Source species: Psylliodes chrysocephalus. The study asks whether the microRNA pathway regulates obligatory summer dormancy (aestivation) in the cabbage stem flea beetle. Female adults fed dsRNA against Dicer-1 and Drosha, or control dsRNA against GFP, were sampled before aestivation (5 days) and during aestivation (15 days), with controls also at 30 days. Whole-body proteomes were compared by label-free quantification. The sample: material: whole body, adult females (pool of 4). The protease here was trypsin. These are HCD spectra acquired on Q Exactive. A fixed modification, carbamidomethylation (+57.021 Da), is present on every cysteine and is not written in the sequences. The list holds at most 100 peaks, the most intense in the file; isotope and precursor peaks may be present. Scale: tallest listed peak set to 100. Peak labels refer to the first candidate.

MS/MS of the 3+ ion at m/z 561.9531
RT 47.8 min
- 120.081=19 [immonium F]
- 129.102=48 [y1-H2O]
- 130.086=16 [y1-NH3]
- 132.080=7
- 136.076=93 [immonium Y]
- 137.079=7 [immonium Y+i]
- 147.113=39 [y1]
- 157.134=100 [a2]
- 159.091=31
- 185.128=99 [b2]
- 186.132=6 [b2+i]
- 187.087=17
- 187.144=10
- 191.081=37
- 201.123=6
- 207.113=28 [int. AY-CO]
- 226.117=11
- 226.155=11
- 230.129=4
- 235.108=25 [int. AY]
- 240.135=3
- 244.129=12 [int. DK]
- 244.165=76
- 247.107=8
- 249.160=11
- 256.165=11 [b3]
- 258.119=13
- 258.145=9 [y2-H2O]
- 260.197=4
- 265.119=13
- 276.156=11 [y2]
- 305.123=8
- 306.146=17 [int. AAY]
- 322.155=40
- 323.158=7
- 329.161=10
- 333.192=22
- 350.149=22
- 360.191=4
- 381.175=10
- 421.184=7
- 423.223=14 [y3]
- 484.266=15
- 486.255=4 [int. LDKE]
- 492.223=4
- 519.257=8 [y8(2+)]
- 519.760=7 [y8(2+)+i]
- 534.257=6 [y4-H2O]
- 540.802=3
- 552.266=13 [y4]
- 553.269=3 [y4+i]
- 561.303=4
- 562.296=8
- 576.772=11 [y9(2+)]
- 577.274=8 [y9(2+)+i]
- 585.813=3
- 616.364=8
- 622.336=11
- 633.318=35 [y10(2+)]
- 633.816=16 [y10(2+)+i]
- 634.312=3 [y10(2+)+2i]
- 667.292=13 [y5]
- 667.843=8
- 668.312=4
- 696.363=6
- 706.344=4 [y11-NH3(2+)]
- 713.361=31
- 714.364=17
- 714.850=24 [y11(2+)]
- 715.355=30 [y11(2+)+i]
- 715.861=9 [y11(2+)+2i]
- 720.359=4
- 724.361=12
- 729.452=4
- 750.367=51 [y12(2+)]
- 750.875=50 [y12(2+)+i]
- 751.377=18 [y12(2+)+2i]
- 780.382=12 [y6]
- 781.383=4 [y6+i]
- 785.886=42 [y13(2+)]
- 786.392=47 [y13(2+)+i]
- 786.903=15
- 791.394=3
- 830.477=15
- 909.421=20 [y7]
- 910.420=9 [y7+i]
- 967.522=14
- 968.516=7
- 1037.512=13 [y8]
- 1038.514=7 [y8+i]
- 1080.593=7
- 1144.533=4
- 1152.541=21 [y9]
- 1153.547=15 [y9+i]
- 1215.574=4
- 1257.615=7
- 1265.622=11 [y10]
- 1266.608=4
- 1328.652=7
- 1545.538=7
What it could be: {"LAAYLDKEIDEFEK": "high"}
Mods: none | Chemical formula: C77H118N16O26 | Monoisotopic mass: 1682.8403 Da | Error: -1.7 ppm | Intensity explained: 63% | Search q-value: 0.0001 | From protein: ATP synthase subunit b (PSYICH_LOCUS5346, A0A9P0CQM4) | Residues: 122-135 | Protein's organism: Psylliodes chrysocephalus